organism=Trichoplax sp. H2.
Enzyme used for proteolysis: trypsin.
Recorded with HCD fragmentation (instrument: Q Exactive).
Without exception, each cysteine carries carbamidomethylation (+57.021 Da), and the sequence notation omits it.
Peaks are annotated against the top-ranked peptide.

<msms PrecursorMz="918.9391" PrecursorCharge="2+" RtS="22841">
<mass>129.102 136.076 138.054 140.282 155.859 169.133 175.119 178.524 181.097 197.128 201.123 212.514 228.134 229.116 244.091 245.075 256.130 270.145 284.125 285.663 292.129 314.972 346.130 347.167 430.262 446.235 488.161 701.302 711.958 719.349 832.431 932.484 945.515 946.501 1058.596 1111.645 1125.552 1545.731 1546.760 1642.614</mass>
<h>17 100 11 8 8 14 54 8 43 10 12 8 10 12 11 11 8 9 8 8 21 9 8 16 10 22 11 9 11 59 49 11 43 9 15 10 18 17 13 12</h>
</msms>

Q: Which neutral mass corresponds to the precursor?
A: The calculation (m/z − 1.00728) × 2 returns 1835.864 Da.

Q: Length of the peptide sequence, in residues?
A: Length: 15 residues.

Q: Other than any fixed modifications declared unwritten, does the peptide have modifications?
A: No reportable modification.

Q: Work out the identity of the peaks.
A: 175.119 -> y1 | 347.167 -> y3 | 446.235 -> y4 | 719.349 -> y6 | 832.431 -> y7 | 945.515 -> y8 | 1058.596 -> y9 | 292.129 -> b2 | 201.123 -> internal LS | 244.091 -> internal QD | 245.075 -> internal DE | 488.161 -> internal DENE | 136.076 -> immonium Y

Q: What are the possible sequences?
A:
1. YQDENEILLSWVGDR (confidence 0.99)

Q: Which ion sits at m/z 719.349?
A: The ion y6 gives the peak at m/z 719.349; it corresponds to the last 6 residues (SWVGDR), charge 1+.